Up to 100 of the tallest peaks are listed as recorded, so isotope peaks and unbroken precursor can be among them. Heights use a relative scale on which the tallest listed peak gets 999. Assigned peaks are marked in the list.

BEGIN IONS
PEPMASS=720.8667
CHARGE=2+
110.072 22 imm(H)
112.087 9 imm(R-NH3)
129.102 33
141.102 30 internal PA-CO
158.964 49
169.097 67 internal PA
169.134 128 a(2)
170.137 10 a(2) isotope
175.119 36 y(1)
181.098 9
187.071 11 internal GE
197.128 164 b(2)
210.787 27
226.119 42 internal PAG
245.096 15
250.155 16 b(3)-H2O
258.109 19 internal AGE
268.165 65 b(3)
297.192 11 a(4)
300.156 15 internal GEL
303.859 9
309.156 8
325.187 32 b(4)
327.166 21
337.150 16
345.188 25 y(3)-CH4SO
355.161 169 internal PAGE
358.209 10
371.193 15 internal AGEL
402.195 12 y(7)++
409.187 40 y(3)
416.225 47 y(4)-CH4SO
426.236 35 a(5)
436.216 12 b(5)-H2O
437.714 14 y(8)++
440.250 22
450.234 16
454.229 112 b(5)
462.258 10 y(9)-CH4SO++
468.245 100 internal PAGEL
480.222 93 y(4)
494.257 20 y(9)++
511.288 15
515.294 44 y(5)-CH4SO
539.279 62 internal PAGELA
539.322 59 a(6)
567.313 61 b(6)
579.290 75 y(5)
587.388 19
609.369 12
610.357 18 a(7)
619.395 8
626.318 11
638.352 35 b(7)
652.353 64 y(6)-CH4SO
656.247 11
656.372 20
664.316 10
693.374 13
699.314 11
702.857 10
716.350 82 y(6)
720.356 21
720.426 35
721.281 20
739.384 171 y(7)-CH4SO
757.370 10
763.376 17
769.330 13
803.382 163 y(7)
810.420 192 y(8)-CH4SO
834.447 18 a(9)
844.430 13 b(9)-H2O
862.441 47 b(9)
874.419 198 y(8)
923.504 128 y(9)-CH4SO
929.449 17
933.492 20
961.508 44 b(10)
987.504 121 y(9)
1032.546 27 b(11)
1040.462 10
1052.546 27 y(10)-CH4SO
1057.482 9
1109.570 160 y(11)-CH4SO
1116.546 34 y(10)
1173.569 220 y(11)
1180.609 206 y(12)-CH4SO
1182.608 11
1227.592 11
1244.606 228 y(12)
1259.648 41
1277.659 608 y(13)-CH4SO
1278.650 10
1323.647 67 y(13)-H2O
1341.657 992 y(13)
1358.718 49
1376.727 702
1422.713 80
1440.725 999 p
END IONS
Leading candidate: VPAGELASHVASM(+15.99)R
Est. probability: 99%
Elemental formula: C60H101N19O20S
Theoretical neutral mass: 1439.7191 Da
Precursor mass error: -0.2 ppm
Bond coverage: 12 of 13
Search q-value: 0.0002
Source protein: histidine kinase (NVIE_001570, A0A060HME2)
Taxon: Nitrososphaera viennensis
Neutral mass: 1439.719 Da
Stretches of unproven order: S12-M13

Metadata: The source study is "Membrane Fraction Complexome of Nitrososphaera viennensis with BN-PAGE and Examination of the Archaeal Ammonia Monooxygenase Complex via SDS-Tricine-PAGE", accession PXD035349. Sample organism: Nitrososphaera viennensis EN76. Sample details: strain: EN76; material: membrane fraction; medium: freshwater medium with ammonium chloride and pyruvate; setting: continuous bioreactor culture; extract: n-dodecyl-beta-D-maltoside solubilised membrane proteins, gel bands. The sample was digested using trypsin. The experiment used Q Exactive HF as its mass spectrometer. The software merged each recognised isotope cluster into one peak at charge 1.